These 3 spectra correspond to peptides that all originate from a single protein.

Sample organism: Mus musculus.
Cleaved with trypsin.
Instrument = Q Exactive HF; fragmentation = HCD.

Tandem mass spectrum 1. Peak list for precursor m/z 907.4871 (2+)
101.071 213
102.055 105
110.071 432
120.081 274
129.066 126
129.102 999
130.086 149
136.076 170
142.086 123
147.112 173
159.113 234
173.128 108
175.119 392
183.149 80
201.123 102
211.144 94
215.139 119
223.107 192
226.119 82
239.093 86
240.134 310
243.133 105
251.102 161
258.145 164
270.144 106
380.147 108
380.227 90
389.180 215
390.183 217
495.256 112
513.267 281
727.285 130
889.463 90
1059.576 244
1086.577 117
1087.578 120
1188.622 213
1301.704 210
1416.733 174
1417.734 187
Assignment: (+27.99)-LQKDLEGLSQRLEEK (85%)
Ion assignments:
147.112  y1
1059.576  y9
1188.622  y10
1301.704  y11
1416.733  y12
142.086  b1
270.144  b2
513.267  b4
129.102  y1-H2O
130.086  y1-NH3
258.145  y2-H2O
380.227  b3-H2O
495.256  b4-H2O
101.071  Imm-Q
102.055  Imm-E
1417.734  y12 M+1

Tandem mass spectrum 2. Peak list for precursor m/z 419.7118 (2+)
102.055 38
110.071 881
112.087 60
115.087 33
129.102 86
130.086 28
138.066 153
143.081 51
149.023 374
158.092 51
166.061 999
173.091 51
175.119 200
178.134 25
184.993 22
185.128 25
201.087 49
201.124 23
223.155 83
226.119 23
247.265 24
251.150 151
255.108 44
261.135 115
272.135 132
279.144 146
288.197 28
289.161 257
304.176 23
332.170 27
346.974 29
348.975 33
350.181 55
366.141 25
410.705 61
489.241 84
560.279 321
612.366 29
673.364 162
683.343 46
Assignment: (+27.99)-HLAAENR (90%)
Ion assignments:
175.119  y1
289.161  y2
489.241  y4
560.279  y5
673.364  y6
166.061  b1
279.144  b2
350.181  b3
158.092  y1-NH3
272.135  y2-NH3
261.135  b2-H2O
332.170  b3-H2O
138.066  a1
251.150  a2
410.705  p-H2O 2+
115.087  internal-AA-CO
143.081  internal-AA
173.091  internal-AE-CO
185.128  internal-LA
201.087  internal-AE
102.055  Imm-E
110.071  Imm-H
112.087  Imm-R-NH3

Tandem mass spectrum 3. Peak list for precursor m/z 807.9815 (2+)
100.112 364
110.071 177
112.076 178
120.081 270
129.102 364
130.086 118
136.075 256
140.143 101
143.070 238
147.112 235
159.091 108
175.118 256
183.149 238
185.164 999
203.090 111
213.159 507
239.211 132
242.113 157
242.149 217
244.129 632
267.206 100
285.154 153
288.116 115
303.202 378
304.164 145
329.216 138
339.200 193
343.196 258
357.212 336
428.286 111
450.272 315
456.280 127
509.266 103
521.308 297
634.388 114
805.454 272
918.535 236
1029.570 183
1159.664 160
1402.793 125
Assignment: VISGVLQLGNIAFK(+27.99)K (90%)
Ion assignments:
147.112  y1
303.202  y2
450.272  y3
521.308  y4
634.388  y5
805.454  y7
918.535  y8
1402.793  y13
213.159  b2
357.212  b4
456.280  b5
129.102  y1-H2O
130.086  y1-NH3
1029.570  y9-NH3
339.200  b4-H2O
185.164  a2
329.216  a4
428.286  a5
242.149  internal-LQ
244.129  internal-SGV
285.154  internal-LGN
304.164  internal-FK(+27.99)
120.081  Imm-F

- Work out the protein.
  Myosin-9 (Myh9, Q8VDD5).